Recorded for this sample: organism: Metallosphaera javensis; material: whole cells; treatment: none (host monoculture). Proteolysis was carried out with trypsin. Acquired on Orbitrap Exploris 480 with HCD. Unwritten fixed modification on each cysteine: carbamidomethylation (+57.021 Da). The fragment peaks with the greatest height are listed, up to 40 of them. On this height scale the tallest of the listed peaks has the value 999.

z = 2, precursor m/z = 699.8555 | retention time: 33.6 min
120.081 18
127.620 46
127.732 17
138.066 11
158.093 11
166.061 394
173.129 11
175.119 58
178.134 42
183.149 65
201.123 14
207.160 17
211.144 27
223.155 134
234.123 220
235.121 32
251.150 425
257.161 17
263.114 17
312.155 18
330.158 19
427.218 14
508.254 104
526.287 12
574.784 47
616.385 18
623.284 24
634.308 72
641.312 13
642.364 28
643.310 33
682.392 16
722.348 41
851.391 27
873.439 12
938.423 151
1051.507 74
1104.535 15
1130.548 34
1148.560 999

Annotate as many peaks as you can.
175.119 [y1], 508.254 [y4], 623.284 [y5], 722.348 [y6], 851.391 [y7], 938.423 [y8], 1051.507 [y9], 1148.560 [y10], 574.784 [y10(2+)], 643.310 [y11(2+)], 251.150 [b2], 158.093 [y1-NH3], 1130.548 [y10-H2O], 634.308 [y11-H2O(2+)], 873.439 [b8-H2O], 223.155 [a2], 173.129 [internal LS-CO], 183.149 [internal PL-CO], 201.123 [internal LS], 211.144 [internal PL], 235.121 [internal HP], 427.218 [internal PLSE], 526.287 [internal PLSEV], 641.312 [internal PLSEVD]

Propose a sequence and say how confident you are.
IHPLSEVDTMTR [0.99]